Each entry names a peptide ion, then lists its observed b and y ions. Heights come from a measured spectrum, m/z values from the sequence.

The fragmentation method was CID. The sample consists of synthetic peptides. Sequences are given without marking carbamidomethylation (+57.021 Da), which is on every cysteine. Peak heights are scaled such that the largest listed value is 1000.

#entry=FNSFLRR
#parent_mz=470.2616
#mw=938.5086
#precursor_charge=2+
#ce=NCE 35
MZ|int|Ion
175.119|1000|y1
765.404|970|b6
339.706|606|y5^2
262.119|576|b2
444.304|576|y3
331.220|485|y2
396.727|455|y6^2
349.151|242|b3
591.373|242|y4
678.405|242|y5
296.190|182|y4^2
383.206|121|b6^2
609.303|91|b5
496.219|30|b4

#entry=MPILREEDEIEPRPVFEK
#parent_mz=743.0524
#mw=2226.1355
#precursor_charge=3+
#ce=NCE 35
MZ|int|Ion
1041.022|1000|b17^2
622.338|723|y10^2
984.482|569|b8
436.753|477|y7^2
976.501|369|b16^2
726.856|338|b12^2
872.499|292|y7
557.816|231|y9^2
613.808|231|b10^2
1048.555|231|y17^2
1113.525|215|b9
679.851|200|y11^2
1355.651|185|b11
902.967|169|b15^2
678.329|123|b11^2
1114.625|108|y9
611.370|92|b5
619.345|92|y5
1001.541|92|y8
869.455|77|b7
943.486|77|y15^2
492.745|62|b8^2
557.266|62|b9^2
1000.028|62|y16^2
342.185|46|b3
501.274|46|y8^2
853.433|46|b14^2
1226.609|46|b10
276.155|31|y2
423.224|31|y3
775.446|31|y6
886.944|31|y14^2
1243.668|31|y10
310.176|15|y5^2
435.231|15|b7^2
522.292|15|y4
808.894|15|y13^2

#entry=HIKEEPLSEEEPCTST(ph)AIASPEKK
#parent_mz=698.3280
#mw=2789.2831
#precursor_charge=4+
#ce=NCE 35
MZ|int|Ion
661.317|1000|b11^2
972.419|840|y17^2
686.813|770|y12^2
735.339|700|y13^2
649.940|690|b16^3
659.372|580|y6
424.237|300|b7^2
588.335|270|y5
840.383|260|b14^2
637.330|250|b5
847.467|240|b7
772.456|200|y7
490.562|180|y13^3
501.303|180|y4
1009.924|150|b17^2
589.602|140|b15^3
596.796|140|b10^2
839.368|140|b22^3
885.082|140|y23^3
467.753|130|b8^2
619.604|130|y16^3
789.859|130|b13^2
864.382|130|y15^2
532.275|120|b9^2
275.208|110|y2
648.615|110|y17^3
718.661|110|y19^3
294.671|100|y5^2
355.185|90|b9^3
367.695|90|b6^2
526.908|90|b13^3
843.493|90|y8
928.903|90|y16^2
934.499|90|b8
251.150|80|b2
422.250|80|y8^2
458.211|80|y12^3
606.797|80|y11^2
883.899|80|b15^2
974.406|80|b16^2
258.157|70|y7^3
512.757|70|y9^2
556.273|70|y10^2
673.619|70|b17^3
764.003|70|b20^3
1066.466|70|b18^2
1145.501|70|b20^2
576.590|60|y15^3
709.844|60|b12^2
734.383|60|b6
761.675|60|y20^3
386.732|50|y7^2
473.565|50|b12^3
560.591|50|b14^3
796.354|50|b21^3
799.860|50|y14^2
882.066|50|b23^3
319.169|40|b5^2
508.288|40|b4
1077.487|40|y19^2
245.466|30|b6^3
254.648|30|b4^2
312.171|30|b8^3
379.245|30|b3
404.250|30|y3
441.214|30|b11^3
1024.507|30|y9
1028.961|30|y18^2
1192.584|30|b10
1321.627|30|b11
1322.596|30|b23^2
281.836|20|y8^3
330.190|20|y6^2
342.174|20|y9^3
398.200|20|b10^3
404.867|20|y11^3
711.313|20|b18^3
847.387|20|y22^3
1063.542|20|b9
1101.985|20|b19^2
1111.539|20|y10
1212.587|20|y11
213.115|10|b5^3
804.689|10|y21^3
1194.027|10|b21^2
1258.549|10|b22^2